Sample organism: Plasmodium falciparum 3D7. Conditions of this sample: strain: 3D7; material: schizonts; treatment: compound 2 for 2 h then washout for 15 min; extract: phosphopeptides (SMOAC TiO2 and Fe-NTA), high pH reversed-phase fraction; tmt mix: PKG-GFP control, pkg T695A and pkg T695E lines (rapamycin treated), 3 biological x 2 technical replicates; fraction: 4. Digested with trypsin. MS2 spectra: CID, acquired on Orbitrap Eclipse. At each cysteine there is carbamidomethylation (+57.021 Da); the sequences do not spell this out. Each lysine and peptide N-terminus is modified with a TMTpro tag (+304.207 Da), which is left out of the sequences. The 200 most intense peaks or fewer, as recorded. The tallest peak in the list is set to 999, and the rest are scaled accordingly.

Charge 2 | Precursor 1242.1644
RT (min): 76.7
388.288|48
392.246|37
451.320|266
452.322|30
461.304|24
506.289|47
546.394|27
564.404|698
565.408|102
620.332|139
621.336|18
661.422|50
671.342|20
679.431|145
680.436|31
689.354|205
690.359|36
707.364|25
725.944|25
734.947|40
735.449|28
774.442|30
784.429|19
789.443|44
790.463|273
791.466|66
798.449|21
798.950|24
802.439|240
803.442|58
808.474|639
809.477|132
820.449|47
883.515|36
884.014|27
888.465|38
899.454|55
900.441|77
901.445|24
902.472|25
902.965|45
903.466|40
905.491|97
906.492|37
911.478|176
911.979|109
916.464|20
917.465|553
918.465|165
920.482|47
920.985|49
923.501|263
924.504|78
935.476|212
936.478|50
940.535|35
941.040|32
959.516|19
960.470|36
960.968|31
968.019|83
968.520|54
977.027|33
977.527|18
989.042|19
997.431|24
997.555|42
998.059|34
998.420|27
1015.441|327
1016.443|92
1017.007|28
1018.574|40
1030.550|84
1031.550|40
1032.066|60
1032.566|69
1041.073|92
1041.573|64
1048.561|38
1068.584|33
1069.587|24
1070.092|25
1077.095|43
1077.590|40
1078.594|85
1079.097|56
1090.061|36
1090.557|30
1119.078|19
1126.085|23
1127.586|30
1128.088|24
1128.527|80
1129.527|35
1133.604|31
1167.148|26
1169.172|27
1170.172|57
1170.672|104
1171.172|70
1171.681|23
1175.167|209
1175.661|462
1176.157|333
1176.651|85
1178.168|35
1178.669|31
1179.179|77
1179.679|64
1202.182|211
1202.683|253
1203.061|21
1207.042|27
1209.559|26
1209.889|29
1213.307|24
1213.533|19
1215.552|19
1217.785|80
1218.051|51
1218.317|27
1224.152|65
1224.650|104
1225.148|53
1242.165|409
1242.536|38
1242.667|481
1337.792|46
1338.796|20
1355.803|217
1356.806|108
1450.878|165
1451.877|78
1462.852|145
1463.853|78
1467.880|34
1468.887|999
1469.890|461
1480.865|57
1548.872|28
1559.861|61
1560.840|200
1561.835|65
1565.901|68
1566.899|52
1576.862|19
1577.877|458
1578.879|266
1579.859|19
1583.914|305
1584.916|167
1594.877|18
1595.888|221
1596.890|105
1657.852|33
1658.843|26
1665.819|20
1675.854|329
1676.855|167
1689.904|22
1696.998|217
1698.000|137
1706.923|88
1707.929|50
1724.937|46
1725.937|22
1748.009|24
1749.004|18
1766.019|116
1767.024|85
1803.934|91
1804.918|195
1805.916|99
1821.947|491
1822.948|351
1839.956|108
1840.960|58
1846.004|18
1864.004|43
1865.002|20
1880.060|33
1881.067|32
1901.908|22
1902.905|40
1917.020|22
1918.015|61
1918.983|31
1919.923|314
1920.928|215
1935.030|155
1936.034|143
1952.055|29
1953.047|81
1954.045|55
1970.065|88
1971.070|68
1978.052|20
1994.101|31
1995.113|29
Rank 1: SNNS[Phospho]IDLKDEDIK
Confidence: 99%
Elemental formula: C85[13C]21H179N20[15N]6O38P
Calculated monoisotopic mass: 2482.3138 Da
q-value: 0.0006
From protein: Regulator of chromosome condensation, putative (PF3D7_0711500, C0H4M6)
Protein's organism: Plasmodium falciparum
Measured neutral mass: 2482.314 Da
Order taken from the database: none
What each peak is: 1468.887 = y7+, 564.404 = y2+, 808.474 = y4+, 917.465 = b6-H3PO4+, 1821.947 = b11-H3PO4+, 1242.667 = precursor++ iso1, 1469.890 = y7+ iso1, 1577.877 = b9-H3PO4+, 1242.165 = precursor++, 1822.948 = b11-H3PO4+ iso1, 1675.854 = b9+, 1015.441 = b6+, 1919.923 = b11+, 1583.914 = y8+, 790.463 = y4-H2O+, 1578.879 = b9-H3PO4+ iso1, 451.320 = y1+, 923.501 = y5+, 802.439 = b5-H3PO4+, 1696.998 = y9+, 1355.803 = y6+, 1920.928 = b11+ iso1, 689.354 = b4-H3PO4+, 1560.840 = b8+, 911.478 = b11-H3PO4++, 1584.916 = y8+ iso1, 1676.855 = b9+ iso1, 918.465 = b6-H3PO4+ iso1, 1450.878 = y7-H2O+, 1935.030 = b12-H3PO4+, 1462.852 = b8-H3PO4+, 679.431 = y3+, 1936.034 = b12-H3PO4+ iso1, 620.332 = b3+, 1698.000 = y9+ iso1, 809.477 = y4+ iso1, 1766.019 = y10-H3PO4+, 911.979 = b11-H3PO4++ iso1, 1356.806 = y6+ iso1, 565.408 = y2+ iso1, 905.491 = y5-H2O+, 1016.443 = b6+ iso1, 1706.923 = b10-H3PO4+, 1767.024 = y10-H3PO4+ iso1, 1030.550 = b7-H3PO4+, 968.019 = b12-H3PO4++, 1128.527 = b7+, 1463.853 = b8-H3PO4+ iso1, 924.504 = y5+ iso1, 1451.877 = y7-H2O+ iso1, 1565.901 = y8-H2O+, 791.466 = y4-H2O+ iso1, 1561.835 = b8+ iso1, 803.442 = b5-H3PO4+ iso1, 968.520 = b12-H3PO4++ iso1, 1566.899 = y8-H2O+ iso1, 1707.929 = b10-H3PO4+ iso1, 661.422 = y3-H2O+, 506.289 = b2+, 1337.792 = y6-H2O+, 789.443 = b9-H3PO4++, 1864.004 = y10+, 997.555 = y12-H3PO4++, 734.947 = y7++, 1902.905 = b11-NH3+, 1031.550 = b7-H3PO4+ iso1, 906.492 = y5-H2O+ iso1, 392.246 = b1+, 690.359 = b4-H3PO4+ iso1, 960.470 = b11++, 883.515 = y10-H3PO4++, 1129.527 = b7+ iso1, 940.535 = y11-H3PO4++, 998.059 = y12-H3PO4++ iso1, 1657.852 = b9-H2O+, 1880.060 = y11-H3PO4+, 1881.067 = y11-H3PO4+ iso1, 941.040 = y11-H3PO4++ iso1, 1994.101 = y12-H3PO4+, 680.436 = y3+ iso1, 960.968 = b11++ iso1, 452.322 = y1+ iso1, 1995.113 = y12-H3PO4+ iso1, 735.449 = y7++ iso1, 1017.007 = b12++, 546.394 = y2-H2O+, 884.014 = y10-H3PO4++ iso1, 998.420 = b6-NH3+, 1658.843 = b9-H2O+ iso1, 725.944 = y7-H2O++, 997.431 = b6-H2O+, 1901.908 = b11-H2O+, 1338.796 = y6-H2O+ iso1, 1865.002 = y10+ iso1, 1978.052 = y11+, 621.336 = b3+ iso1